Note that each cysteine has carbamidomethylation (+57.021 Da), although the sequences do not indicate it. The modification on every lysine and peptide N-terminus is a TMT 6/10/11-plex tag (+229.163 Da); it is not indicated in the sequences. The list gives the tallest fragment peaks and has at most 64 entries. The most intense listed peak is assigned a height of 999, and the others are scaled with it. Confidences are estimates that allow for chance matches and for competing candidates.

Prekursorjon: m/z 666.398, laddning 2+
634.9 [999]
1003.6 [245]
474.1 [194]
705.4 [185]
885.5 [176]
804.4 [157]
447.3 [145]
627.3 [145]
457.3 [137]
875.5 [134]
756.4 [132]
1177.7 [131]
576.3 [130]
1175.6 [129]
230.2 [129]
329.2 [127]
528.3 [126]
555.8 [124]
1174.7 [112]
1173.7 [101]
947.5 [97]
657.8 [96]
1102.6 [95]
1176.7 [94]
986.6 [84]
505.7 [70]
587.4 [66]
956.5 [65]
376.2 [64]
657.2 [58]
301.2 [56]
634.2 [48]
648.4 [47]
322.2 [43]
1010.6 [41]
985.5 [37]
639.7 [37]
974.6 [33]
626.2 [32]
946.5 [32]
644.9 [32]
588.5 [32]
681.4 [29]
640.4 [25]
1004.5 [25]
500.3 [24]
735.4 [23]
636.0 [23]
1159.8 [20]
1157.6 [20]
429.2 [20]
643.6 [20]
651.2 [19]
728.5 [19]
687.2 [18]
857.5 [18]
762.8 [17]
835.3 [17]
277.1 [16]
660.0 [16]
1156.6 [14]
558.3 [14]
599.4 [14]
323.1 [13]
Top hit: VQAVEEAK (confident)
PTMs: only the fixed ones; Formula: C53[13C]8H104N12[15N]2O18; Bond coverage: 7 of 7; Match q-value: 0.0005; Source protein: Alpha-aminoadipic semialdehyde dehydrogenase (Aldh7a1, Q64057); Species: Rattus norvegicus; Termini: one end was not made by the enzyme; Residues the ladder does not order: none
Labelled peaks:
376.2  y1 +K
447.3  y2 +A
576.3  y3 +E
705.4  y4 +E
804.4  y5 +V
875.5  y6 +A
1003.6  y7 +Q
329.2  b1 +V
457.3  b2 +Q
528.3  b3 +A
627.3  b4 +V
756.4  b5 +E
885.5  b6 +E
956.5  b7 +A
985.5  y7-H2O
986.6  y7-NH3
301.2  a1
500.3  a3
1004.5  y7 isotope

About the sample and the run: Origin (species): Rattus norvegicus. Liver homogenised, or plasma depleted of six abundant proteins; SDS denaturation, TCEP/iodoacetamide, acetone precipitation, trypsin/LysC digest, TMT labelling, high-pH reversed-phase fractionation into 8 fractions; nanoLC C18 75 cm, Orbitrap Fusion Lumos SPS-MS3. Sample details: strain: Han Wistar (RjHan:WI); time: 12 weeks on diet; diet: CDAA and CSAA animals mixed in one TMT plex. Protein digestion was performed with trypsin. Run on Orbitrap Fusion Lumos, fragmented with CID. Low-resolution MS/MS; allow 0.5 m/z on fragment masses.